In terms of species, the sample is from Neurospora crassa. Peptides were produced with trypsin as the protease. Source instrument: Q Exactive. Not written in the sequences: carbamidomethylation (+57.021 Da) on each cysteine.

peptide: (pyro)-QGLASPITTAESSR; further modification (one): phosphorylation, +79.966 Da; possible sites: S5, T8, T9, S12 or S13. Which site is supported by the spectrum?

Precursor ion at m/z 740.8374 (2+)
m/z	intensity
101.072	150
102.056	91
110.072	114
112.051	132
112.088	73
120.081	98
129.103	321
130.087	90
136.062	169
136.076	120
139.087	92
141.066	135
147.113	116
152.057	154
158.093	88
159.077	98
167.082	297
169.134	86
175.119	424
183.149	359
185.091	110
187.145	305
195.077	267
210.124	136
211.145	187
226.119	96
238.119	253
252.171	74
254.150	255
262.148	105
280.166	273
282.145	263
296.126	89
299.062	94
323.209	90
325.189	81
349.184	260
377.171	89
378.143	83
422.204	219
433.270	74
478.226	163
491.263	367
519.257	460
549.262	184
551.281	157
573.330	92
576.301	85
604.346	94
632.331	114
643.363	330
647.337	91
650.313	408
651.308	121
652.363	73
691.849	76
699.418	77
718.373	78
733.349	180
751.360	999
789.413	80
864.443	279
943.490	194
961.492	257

It is on S5, making the peptide (pyro)-QGLAS(ph)PITTAESSR. Evidence: y_7 at 751.360, y_8 at 864.443 and y_9 at 961.492. Fits S5. Does not fit T8. ion(s): y_6 at 650.313, y_7 at 751.360 and y_8 at 864.443 | fits: S5 | does not fit: T9. On the basis of y_6 at 650.313, y_7 at 751.360 and y_8 at 864.443, the site that fits is S5, not S12.

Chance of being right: 99%
Fragment ions:
- 751.360: y_7
- 519.257: b_6-H3PO4
- 175.119: y_1
- 650.313: y_6
- 183.149: internal PI-CO
- 864.443: y_8
- 282.145: b_3
- 349.184: y_3
- 961.492: y_9
- 254.150: a_3
- 422.204: b_5-H3PO4
- 943.490: y_9-H2O
- 211.145: internal PI
- 549.262: y_5
- 733.349: y_7-H2O
- 478.226: y_4
- 551.281: y_11-H3PO4^2
- 101.072: Imm-Q
- 141.066: a_2
- 262.148: y_2
- 102.056: Imm-E
- 158.093: y_1-NH3
- 378.143: internal S(ph)PI
- 691.849: precursor-H3PO4^2
- 112.088: Imm-R-NH3